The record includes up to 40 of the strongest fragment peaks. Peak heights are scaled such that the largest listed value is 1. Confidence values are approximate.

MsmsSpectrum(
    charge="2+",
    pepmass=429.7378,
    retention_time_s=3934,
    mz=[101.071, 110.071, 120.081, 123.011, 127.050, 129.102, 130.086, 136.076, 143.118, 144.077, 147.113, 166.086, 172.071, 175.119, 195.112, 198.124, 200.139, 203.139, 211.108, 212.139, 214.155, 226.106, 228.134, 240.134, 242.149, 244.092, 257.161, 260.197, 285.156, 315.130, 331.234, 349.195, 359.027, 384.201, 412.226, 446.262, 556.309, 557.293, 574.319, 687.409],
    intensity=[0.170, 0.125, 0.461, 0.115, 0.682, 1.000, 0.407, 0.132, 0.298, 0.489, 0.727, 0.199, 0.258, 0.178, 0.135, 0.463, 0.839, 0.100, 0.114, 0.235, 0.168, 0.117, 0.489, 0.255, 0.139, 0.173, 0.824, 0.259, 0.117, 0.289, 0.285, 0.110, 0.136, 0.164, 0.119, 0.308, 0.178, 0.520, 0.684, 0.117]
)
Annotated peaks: [(147.113, "y1 +K"), (260.197, "y2 +L"), (331.234, "y3 +A"), (446.262, "y4 +D"), (574.319, "y5 +Q"), (687.409, "y6 +I"), (172.071, "b1 +[+57.0215]-N"), (285.156, "b2 +I"), (129.102, "y1-18"), (130.086, "y1-17"), (556.309, "y5-18"), (557.293, "y5-17"), (144.077, "a1"), (257.161, "a2"), (214.155, "internal IQ-28"), (242.149, "internal IQ"), (244.092, "internal QD"), (315.130, "internal QDA"), (101.071, "immonium Q")]
Peptide call: [+57.0215]-NIQDALK
P(correct): 0.90
Next best: none
Modified residues: carbamidomethylation on the N-terminus; Formula: C36H63N11O13; Theoretical neutral mass: 857.4607 Da; Mass error: +0.4 ppm; Matched intensity: 57%; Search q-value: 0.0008; Protein's organism: Homo sapiens; Precursor neutral mass: 857.461 Da; Order taken from the database: none

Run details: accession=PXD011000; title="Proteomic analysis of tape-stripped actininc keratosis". The sample analysed here came from Homo sapiens. Digested with trypsin. Fragmentation: HCD; instrument: Q Exactive.